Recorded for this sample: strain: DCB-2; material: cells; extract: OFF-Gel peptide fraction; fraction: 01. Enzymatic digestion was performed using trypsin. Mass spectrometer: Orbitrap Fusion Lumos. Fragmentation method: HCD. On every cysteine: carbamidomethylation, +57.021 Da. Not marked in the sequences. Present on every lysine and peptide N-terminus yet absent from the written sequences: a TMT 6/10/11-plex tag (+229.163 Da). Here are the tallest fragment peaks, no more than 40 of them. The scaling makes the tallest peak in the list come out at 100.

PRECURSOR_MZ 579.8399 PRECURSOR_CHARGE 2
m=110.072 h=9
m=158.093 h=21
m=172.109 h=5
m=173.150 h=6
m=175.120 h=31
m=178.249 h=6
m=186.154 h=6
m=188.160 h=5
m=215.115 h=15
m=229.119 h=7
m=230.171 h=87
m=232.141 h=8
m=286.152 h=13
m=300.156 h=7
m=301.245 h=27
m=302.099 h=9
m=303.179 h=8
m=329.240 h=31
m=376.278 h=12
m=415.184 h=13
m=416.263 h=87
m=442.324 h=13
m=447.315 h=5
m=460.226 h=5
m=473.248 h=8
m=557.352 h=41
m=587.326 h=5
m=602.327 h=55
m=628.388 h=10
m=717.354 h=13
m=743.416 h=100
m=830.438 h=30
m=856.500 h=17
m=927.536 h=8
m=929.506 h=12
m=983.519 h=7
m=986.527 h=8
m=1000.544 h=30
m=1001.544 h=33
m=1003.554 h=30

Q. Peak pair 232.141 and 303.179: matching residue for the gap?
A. They sit 71.038 apart, and that matches alanine (A) (residue mass 71.037).

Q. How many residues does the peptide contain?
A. Number of residues: 9.

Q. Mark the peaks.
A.
y1 175.120
y2 232.141
y3 303.179
y4 416.263
y6 602.327
y7 717.354
y8 830.438
b1 329.240
b2 442.324
b3 557.352
b4 628.388
b5 743.416
b6 856.500
b7 927.536
y1-NH3 158.093
y2-NH3 215.115
y3-NH3 286.152
a1 301.245
int. ID 229.119
int. IDA 300.156
int. DAD 302.099
int. IDAD 415.184
cleaved tag 230.171

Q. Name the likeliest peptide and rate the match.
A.
* VIDADLAGR - 99%

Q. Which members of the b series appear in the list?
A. b1, b2, b3, b4, b5, b6 and b7.

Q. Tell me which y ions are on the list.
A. y1, y2, y3, y4, y6, y7 and y8.